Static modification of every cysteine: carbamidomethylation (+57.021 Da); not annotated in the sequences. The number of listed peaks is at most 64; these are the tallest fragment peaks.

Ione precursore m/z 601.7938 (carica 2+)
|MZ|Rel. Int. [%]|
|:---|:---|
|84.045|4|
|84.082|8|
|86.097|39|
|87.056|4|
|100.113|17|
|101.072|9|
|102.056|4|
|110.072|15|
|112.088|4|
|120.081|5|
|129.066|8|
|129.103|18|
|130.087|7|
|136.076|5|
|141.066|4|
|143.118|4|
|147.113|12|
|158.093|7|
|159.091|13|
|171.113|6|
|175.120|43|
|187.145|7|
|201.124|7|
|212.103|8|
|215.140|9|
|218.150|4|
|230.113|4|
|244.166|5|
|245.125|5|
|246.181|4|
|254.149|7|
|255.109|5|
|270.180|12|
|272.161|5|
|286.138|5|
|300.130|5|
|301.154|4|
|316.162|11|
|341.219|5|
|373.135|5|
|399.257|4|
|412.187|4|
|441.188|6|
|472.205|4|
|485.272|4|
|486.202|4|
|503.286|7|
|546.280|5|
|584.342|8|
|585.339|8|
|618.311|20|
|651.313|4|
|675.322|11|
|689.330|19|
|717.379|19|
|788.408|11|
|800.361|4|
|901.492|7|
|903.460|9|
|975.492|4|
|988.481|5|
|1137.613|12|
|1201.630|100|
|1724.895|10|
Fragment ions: 147.11 is y1 +K, 246.18 is y2 +V, 503.29 is y4 +EQ, 618.31 is y5 +D, 717.38 is y6 +V, 903.46 is y7 +W, 129.07 is b2 +AG, 300.13 is b4 +GN, 129.10 is y1-H2O, 130.09 is y1-NH3, 485.27 is y4-H2O, 101.07 is a2, 158.09 is a3, 84.05 is immonium E-H2O, 84.08 is immonium K-NH3, 87.06 is immonium N, 102.06 is immonium E, 159.09 is immonium W
Ranking:
1. AGGNWVDEQVK, probability 99%
Mods: none; Chemical formula: C52H79N15O18; Monoisotopic mass: 1201.5728 Da; Matched intensity: 25%; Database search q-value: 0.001; Taxon: Streptomyces rimosus; Specificity: one end was not made by the enzyme; Residues the ladder does not order: A1-G2, G3-N4, E8-Q9

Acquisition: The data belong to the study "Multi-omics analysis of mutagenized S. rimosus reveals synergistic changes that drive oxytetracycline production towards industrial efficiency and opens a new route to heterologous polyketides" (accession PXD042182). Sample origin: Streptomyces rimosus subsp. rimosus. Sample conditions: material: cells. Digestion: trypsin. The spectra were recorded on Q Exactive HF. Fragment peaks have been charge-reduced to 1+ wherever their charge could be determined.